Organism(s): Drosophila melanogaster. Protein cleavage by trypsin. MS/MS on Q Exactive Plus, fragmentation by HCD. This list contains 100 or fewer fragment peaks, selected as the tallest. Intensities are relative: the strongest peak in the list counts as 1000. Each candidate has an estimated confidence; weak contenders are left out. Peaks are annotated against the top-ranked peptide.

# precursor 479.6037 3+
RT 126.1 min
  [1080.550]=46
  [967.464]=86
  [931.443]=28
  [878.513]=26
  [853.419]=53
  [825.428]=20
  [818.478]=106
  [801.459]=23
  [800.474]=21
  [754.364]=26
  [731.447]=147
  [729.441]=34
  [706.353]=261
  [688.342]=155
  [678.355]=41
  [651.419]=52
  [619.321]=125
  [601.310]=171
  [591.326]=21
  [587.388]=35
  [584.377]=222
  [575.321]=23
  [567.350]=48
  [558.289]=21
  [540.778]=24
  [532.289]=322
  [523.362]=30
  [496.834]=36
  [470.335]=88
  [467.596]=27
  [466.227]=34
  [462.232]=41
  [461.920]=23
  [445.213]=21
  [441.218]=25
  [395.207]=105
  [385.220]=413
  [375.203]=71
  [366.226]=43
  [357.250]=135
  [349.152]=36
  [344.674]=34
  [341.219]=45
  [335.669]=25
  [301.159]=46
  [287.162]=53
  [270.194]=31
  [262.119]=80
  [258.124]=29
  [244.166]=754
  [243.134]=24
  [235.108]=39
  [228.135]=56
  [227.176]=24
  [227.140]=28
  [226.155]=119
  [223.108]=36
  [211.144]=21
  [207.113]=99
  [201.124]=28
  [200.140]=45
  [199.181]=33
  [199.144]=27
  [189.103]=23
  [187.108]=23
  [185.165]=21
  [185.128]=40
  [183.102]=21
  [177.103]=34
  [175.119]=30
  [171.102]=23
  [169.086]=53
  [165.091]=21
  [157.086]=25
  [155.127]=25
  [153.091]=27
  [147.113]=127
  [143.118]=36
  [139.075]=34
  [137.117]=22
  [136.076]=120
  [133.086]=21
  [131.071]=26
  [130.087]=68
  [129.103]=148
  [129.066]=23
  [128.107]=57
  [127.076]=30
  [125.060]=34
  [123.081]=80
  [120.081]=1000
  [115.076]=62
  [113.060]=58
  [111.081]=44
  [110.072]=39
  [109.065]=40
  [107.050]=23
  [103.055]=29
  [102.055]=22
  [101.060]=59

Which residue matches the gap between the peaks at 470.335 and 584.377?
A difference of 114.042 is observed; it matches asparagine (N), residue mass 114.043.

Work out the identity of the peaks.
- 147.11: y1 +K
- 244.17: y2 +P
- 357.25: y3 +L
- 470.34: y4 +L
- 584.38: y5 +N
- 731.45: y6 +F
- 366.23: y6²⁺
- 818.48: y7 +S
- 270.19: b2 +RL
- 385.22: b3 +D
- 532.29: b4 +F
- 619.32: b5 +S
- 706.35: b6 +S
- 853.42: b7 +F
- 967.46: b8 +N
- 1080.55: b9 +L
- 540.78: b9²⁺
- 129.10: y1-H2O
- 130.09: y1-NH3
- 226.16: y2-H2O
- 227.14: y2-NH3
- 567.35: y5-NH3
- 800.47: y7-H2O
- 801.46: y7-NH3
- 601.31: b5-H2O
- 301.16: b5-H2O²⁺
- 688.34: b6-H2O
- 344.67: b6-H2O²⁺
- 591.33: a5
- 678.36: a6
- 825.43: a7
- 199.18: int LL-CO
- 200.14: int NL-CO
- 207.11: int FS-CO
- 211.14: int LP
- 227.18: int LL
- 228.14: int NL
- 235.11: int FS
- 262.12: int FN
- 341.22: int NLL
- 349.15: int SFN
- 375.20: int FNL
- 462.23: int SFNL
- 120.08: imm. F

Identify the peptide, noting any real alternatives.
RLDFSSFNLLPK
Probability correct: 99%

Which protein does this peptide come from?
Headcase protein (heca, Q9N2M8), residues 447 to 458.